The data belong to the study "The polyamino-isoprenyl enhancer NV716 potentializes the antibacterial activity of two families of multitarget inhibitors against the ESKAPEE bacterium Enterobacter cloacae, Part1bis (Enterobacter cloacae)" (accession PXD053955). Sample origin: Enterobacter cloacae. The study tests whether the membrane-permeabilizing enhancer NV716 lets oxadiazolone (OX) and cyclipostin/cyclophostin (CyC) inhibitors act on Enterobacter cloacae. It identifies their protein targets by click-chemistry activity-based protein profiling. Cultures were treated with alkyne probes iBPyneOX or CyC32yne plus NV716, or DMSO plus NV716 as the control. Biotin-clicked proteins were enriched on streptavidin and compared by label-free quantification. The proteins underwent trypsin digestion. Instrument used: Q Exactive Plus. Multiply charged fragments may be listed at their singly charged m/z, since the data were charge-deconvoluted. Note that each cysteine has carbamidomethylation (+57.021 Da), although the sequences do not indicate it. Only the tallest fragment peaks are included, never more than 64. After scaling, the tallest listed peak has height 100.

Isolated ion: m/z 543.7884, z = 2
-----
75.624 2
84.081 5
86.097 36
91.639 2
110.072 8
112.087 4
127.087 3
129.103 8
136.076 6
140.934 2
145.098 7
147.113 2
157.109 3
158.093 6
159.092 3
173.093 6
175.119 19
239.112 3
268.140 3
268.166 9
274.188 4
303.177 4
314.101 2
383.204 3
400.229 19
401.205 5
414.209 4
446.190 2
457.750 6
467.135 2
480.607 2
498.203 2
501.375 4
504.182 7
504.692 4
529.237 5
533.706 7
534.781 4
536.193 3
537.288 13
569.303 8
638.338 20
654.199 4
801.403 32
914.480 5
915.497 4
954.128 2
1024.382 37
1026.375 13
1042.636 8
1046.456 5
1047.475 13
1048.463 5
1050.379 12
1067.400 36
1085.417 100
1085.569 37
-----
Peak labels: 175.119 is y1+, 303.177 is y2+, 400.229 is y3+, 537.288 is y4+, 638.338 is y5+, 801.403 is y6+, 401.205 is y6++, 914.480 is y7+, 457.750 is y7++, 173.093 is b2+, 157.109 is y1-H2O+, 158.093 is y1-NH3+, 383.204 is y3-NH3+, 268.166 is b3-H2O+, 145.098 is a2+, 534.781 is p-H2O++, 86.097 is L/I immonium, 110.072 is H immonium, 112.087 is R-NH3 immonium, 136.076 is Y immonium
Proposed peptide: ATIYTHPQR
Conf.: 99%
Mods: none
Formula: C48H75N15O14
Monoisotopic mass: 1085.5618 Da
Mass error: +0.4 ppm
Matched intensity: 37%
Cleavages seen: 7 of 8
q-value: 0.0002
Source protein: Sulfur carrier protein FdhD (fdhD, A0A7H8UC48)
Location: 265-273
Neutral mass: 1085.562 Da
Residues whose order the peaks leave open: A1-T2